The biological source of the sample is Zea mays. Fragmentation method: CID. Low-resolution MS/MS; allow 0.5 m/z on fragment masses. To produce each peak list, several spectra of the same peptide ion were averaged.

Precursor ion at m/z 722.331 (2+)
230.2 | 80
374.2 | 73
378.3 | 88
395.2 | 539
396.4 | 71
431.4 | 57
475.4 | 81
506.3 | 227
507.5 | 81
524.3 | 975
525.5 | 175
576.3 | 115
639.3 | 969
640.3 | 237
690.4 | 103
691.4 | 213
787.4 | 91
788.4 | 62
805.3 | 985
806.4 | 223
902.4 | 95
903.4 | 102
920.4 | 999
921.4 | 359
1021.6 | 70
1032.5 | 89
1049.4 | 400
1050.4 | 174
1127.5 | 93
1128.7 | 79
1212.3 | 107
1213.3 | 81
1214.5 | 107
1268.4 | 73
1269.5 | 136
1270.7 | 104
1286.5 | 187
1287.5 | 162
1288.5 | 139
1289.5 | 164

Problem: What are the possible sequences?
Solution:
#1 [TMT6plex]-SGTTNDDEYGR, 99%

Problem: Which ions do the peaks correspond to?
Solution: 920.4: b7; 805.3: b6; 524.3: y4; 639.3: y5; 395.2: y3; 1049.4: b8; 921.4: b7+i; 640.3: y5+i; 806.4: b6+i; 525.5: y4+i; 1050.4: b8+i; 1269.5: b10; 576.3: b4; 690.4: b5; 903.4: b7-NH3; 902.4: b7-H2O; 1127.5: y10; 787.4: b6-H2O; 1032.5: b8-NH3; 475.4: b3; 374.2: b2; 396.4: y3+i; 1021.6: a8

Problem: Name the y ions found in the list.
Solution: y3, y4, y5 and y10.